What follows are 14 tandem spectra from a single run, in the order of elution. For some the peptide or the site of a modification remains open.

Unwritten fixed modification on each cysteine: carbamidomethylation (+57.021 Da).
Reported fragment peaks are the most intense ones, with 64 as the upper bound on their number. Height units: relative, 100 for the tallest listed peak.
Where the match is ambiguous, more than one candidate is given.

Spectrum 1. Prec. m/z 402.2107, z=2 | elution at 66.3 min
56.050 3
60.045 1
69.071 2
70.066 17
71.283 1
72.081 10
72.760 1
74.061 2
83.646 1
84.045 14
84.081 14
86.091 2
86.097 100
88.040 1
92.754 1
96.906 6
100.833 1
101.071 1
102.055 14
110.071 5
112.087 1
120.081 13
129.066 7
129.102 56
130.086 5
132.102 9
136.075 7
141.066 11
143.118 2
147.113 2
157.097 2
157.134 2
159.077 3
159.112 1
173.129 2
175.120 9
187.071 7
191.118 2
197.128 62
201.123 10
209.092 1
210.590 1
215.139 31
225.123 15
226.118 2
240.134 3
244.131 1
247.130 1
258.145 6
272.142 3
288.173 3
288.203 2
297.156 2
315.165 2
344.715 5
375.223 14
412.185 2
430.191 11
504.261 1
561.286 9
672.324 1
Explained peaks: L/I immonium at 86.097, a2 at 215.139, b2-H2O at 225.123, a1 at 102.055, y3 at 375.223, E-H2O immonium at 84.045, K-NH3 immonium at 84.081, int(GEKD) at 430.191, y5 at 561.286, y1 at 132.102, y5-H2O++ at 272.142, int(GEK-H2O) at 297.156, int(GEK) at 315.165, y2 at 247.130, b6 at 672.324, D immonium at 88.040, y4 at 504.261
Possible identities:
1. ELGEKDI, probability 0.80

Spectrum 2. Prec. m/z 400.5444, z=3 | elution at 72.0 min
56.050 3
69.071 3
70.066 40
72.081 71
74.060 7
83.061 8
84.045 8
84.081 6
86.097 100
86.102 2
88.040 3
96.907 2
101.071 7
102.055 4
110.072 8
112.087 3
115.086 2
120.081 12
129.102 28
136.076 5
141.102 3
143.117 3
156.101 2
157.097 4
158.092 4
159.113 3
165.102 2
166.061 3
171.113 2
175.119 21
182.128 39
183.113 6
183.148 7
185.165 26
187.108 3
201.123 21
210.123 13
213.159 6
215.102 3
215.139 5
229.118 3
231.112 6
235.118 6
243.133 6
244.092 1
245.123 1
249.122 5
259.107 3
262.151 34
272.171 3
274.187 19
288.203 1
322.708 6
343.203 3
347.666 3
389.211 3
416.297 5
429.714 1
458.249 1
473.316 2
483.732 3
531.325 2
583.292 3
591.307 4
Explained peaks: L/I immonium at 86.097, V immonium at 72.081, a2 at 185.165, y1 at 175.119, y2 at 274.187, F immonium at 120.081, E-H2O immonium at 84.045, H immonium at 110.072, Q immonium at 101.071, int(LE) at 243.133, b2 at 213.159, int(LE-CO) at 215.139, y1-NH3 at 158.092, E immonium at 102.055, y5 at 583.292, y6-NH3++ at 347.666, D immonium at 88.040, y3 at 389.211, int(DV) at 215.102, R-NH3 immonium at 112.087, int(DV-CO) at 187.108, y7++ at 429.714
Possible identities:
1. VLEFQGHDVR, probability 0.65

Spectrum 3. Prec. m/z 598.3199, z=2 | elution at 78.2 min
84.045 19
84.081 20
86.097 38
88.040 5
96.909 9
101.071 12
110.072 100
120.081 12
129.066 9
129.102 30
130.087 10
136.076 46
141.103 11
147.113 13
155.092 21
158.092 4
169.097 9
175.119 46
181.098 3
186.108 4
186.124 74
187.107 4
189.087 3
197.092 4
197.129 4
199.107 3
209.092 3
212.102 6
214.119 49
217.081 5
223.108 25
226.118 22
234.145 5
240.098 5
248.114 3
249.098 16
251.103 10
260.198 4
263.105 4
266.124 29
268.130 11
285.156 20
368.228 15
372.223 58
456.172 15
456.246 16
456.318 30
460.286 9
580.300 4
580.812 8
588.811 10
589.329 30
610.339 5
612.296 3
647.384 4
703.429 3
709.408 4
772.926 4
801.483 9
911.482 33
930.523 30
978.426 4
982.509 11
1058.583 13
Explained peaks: H immonium at 110.072, y3-NH3 at 372.223, y1 at 175.119, L/I immonium at 86.097, y8 at 930.523, y5 at 589.329, b2 at 266.124, E-H2O immonium at 84.045, b2-NH3 at 249.098, y9 at 1058.583, Q immonium at 101.071, y7 at 801.483, y4 at 460.286, y1-NH3 at 158.092, b2-H2O at 248.114
Possible identities:
1. HQEVIEALTR, probability 0.70

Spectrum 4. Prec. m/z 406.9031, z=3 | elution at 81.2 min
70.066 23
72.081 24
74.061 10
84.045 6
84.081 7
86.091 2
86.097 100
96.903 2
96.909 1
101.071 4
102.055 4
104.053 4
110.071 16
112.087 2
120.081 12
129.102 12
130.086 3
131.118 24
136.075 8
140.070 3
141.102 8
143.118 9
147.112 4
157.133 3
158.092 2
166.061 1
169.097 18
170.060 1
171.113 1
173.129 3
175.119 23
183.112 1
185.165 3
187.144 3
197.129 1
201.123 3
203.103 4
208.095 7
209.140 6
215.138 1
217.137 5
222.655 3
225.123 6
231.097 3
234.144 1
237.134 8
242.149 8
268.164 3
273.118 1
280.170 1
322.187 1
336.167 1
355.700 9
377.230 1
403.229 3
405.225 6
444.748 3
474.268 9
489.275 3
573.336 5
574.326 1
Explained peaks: L/I immonium at 86.097, V immonium at 72.081, P immonium at 70.066, y1 at 175.119, int(PA) at 169.097, H immonium at 110.071, int(AV-CO) at 143.118, y6++ at 355.700, y4 at 474.268, int(PA-CO) at 141.102, int(VH) at 237.134, b2 at 242.149, Q-NH3 immonium at 84.045, int(PAVH) at 405.225, b2-NH3 at 225.123, int(VH-CO) at 209.140, y5 at 573.336, Q immonium at 101.071, int(PAV) at 268.164, y3 at 403.229, y9++ at 489.275, y1-NH3 at 158.092, R-NH3 immonium at 112.087, y2-NH3 at 273.118, int(AV) at 171.113
Possible identities:
1. LQPAVHVAIDR, probability 0.90
Molecular formula: C54H91N17O15; Calculated monoisotopic mass: 1217.6881 Da

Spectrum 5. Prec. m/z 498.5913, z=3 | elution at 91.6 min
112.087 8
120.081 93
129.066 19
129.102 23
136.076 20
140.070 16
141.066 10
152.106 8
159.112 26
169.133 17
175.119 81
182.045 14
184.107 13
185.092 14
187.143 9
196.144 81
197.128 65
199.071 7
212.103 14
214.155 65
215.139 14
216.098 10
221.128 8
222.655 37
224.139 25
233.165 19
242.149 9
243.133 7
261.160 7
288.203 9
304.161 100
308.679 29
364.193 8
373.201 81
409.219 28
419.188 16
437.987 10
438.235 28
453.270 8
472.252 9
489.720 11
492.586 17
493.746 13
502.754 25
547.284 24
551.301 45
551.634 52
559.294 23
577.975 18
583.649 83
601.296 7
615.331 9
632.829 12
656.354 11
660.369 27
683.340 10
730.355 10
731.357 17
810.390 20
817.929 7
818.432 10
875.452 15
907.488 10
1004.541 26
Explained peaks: F immonium at 120.081, y1 at 175.119, b7++ at 438.235, b9++ at 559.294, precursor-H2O+++ at 492.586, b7 at 875.452, b2-H2O at 212.103, y10++ at 632.829, b6 at 818.432, R-NH3 immonium at 112.087
Possible identities:
1. QTRERFGLEMAR, probability 0.45

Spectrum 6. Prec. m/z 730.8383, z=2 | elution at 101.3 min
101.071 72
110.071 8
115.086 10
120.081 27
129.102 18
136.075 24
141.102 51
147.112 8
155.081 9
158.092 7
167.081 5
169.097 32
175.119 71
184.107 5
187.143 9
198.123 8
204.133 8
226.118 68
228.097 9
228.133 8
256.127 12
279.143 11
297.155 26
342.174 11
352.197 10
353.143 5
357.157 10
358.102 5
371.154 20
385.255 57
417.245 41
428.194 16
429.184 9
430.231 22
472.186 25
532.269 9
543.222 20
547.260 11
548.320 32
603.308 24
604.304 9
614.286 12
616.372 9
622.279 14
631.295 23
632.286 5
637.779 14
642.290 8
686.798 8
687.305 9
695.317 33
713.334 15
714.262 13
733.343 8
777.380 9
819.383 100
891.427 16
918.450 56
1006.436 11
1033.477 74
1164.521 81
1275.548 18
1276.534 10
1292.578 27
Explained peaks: nothing assigned
Possible identities: not identified

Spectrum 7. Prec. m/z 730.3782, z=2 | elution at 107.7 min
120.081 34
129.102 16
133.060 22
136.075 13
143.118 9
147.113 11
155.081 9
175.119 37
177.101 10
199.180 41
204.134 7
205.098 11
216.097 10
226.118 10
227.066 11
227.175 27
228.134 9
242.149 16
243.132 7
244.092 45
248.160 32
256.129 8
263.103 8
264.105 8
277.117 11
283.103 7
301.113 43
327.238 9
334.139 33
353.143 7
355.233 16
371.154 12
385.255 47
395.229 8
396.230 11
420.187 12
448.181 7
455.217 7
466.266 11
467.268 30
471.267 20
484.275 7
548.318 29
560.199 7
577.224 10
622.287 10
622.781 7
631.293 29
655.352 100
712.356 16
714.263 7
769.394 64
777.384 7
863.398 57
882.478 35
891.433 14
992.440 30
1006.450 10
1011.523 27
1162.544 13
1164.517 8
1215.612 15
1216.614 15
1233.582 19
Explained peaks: y7 at 863.398, a2 at 199.180, y1 at 175.119, y8 at 992.440, b2 at 227.175, y11 at 1233.582, b4 at 355.233, int(LAG) at 242.149, Y immonium at 136.075, y10 at 1162.544, a4 at 327.238
Possible identities:
1. ILAGIEPYNQGER, probability 0.80

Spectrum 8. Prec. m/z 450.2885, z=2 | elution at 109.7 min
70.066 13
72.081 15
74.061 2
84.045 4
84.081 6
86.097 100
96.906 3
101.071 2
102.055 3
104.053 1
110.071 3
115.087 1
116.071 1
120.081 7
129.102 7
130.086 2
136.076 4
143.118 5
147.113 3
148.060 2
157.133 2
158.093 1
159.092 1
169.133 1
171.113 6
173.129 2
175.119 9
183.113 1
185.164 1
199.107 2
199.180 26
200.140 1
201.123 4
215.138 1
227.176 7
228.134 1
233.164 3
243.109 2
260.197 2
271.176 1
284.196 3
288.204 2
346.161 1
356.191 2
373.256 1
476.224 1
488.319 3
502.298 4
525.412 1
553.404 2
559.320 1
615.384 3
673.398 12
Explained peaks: L/I immonium at 86.097, a2 at 199.180, y6 at 673.398, y1 at 175.119, b2 at 227.176, int(LG) at 171.113, int(LG-CO) at 143.118, int(SL) at 201.123, Q-NH3 immonium at 84.045, y4 at 488.319, b3 at 284.196, Q immonium at 101.071, y2 at 288.204, int(SL-CO) at 173.129, y1-NH3 at 158.093, int(SL-H2O) at 183.113, y2-NH3 at 271.176
Possible identities:
1. LLGQSLIR, probability 0.65

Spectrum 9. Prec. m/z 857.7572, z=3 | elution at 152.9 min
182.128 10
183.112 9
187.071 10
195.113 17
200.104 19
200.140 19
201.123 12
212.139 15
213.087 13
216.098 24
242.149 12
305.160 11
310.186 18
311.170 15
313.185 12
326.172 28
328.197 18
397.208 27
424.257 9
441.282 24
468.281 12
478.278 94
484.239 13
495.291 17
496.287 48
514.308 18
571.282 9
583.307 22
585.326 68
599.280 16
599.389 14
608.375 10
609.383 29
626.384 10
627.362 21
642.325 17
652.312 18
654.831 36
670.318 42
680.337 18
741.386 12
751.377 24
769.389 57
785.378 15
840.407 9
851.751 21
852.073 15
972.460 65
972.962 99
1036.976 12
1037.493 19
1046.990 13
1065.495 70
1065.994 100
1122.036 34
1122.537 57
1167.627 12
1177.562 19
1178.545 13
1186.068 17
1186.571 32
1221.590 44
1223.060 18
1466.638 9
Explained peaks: nothing assigned
Possible identities: no reliable match

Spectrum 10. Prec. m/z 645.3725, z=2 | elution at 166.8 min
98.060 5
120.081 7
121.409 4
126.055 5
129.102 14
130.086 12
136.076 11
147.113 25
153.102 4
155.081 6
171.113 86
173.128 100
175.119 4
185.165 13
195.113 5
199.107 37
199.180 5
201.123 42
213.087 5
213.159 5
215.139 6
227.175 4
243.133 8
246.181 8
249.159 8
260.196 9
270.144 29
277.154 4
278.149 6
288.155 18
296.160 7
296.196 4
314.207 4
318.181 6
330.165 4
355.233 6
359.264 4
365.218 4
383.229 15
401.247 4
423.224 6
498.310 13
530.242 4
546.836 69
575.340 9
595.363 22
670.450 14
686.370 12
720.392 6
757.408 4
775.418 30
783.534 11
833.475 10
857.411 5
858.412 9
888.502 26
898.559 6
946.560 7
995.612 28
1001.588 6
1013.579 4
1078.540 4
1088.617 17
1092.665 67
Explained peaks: a2 at 173.128, b2 at 201.123, y7 at 775.418, b3-H2O at 270.144, y8 at 888.502, y1 at 147.113, b3 at 288.155, y10 at 1088.617, b4-H2O at 383.229, y1-H2O at 129.102, y1-NH3 at 130.086, y5 at 575.340, y2 at 246.181, y9 at 1001.588, y3 at 359.264, int(SEL) at 330.165, int(LSL) at 314.207, y7-H2O at 757.408, int(LSL-H2O) at 296.196
Possible identities:
1. SLSLLEASELVK selected as M+1, probability 0.90
Molecular formula: C57H101N13O20; Calculated monoisotopic mass: 1287.7286 Da
Probably mixed in: TPPPDLPSLLLK/2 at m/z 645.89, with b2 at 199.107, y2 at 260.196, b3 at 296.160, y6 at 670.450, y7 at 783.534, y8 at 898.559, y9 at 995.612, y10 at 1092.665

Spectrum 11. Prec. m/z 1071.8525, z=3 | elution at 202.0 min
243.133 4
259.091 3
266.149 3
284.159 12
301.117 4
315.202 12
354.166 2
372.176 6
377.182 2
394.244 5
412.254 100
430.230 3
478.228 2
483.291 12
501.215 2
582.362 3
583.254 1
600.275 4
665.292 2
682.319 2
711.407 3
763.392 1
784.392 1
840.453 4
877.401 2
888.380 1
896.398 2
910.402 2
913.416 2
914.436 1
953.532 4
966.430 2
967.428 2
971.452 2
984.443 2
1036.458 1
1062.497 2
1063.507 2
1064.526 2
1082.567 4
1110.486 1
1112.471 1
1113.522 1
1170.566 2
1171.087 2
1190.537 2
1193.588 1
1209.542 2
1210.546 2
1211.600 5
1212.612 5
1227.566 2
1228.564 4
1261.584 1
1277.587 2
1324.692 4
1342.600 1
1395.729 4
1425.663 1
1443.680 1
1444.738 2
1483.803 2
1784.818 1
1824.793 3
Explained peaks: nothing assigned
Possible identities: unknown

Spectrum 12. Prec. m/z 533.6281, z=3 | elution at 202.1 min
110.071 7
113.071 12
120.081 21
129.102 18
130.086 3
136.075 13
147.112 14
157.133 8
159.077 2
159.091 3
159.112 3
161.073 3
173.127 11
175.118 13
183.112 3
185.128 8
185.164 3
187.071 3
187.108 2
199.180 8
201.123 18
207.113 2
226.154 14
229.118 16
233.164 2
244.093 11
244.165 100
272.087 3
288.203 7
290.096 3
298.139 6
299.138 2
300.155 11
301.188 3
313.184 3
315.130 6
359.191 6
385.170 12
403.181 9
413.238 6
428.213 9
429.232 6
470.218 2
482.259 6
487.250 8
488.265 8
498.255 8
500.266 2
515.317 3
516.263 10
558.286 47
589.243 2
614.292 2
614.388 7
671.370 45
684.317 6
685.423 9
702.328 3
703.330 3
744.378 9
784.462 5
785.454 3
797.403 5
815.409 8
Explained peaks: nothing assigned
Possible identities: unidentified

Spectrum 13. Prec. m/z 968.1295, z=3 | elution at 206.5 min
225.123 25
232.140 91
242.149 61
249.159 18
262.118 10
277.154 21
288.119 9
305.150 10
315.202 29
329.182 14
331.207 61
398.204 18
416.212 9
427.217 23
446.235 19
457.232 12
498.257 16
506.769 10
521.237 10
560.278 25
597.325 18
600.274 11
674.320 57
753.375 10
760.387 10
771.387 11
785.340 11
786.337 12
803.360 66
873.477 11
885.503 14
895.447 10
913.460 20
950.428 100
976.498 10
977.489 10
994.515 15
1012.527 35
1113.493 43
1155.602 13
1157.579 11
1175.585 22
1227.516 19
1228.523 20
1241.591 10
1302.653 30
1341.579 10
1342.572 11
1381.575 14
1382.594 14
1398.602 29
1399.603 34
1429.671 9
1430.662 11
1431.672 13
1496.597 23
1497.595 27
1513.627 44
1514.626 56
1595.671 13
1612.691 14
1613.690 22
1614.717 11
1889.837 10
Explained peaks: nothing assigned
Possible identities: unidentified

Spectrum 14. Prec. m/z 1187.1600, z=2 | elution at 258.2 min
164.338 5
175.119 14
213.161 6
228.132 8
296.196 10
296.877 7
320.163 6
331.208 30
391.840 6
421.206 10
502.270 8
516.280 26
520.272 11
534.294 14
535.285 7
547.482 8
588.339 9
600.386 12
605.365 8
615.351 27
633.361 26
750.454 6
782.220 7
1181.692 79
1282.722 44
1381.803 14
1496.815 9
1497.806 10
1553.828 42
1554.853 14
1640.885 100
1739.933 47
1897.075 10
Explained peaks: nothing assigned
Possible identities: no peptide assigned

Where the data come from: Stable isotope probing with 13C-bicarbonate combined with metaproteomics was used to follow carbon transfer from the cyanobacterium Candidatus Phormidium alkaliphilum to heterotrophic members of an alkaliphilic soda-lake consortium. Cultures from a stirred photobioreactor received 2% 13C bicarbonate under a 16:8 h light:dark cycle. Samples were taken initially and at the end of each day and night over two days. Conditions of this sample: organism: cyanobacterial consortium (Candidatus Phormidium alkaliphilum with heterotrophic bacteria); material: cell pellet; treatment: 13C-bicarbonate (2% 13C); setting: stirred photobioreactor, 16:8 h light:dark. Enzymatic digestion was performed using trypsin. Run on Q Exactive, fragmented with HCD.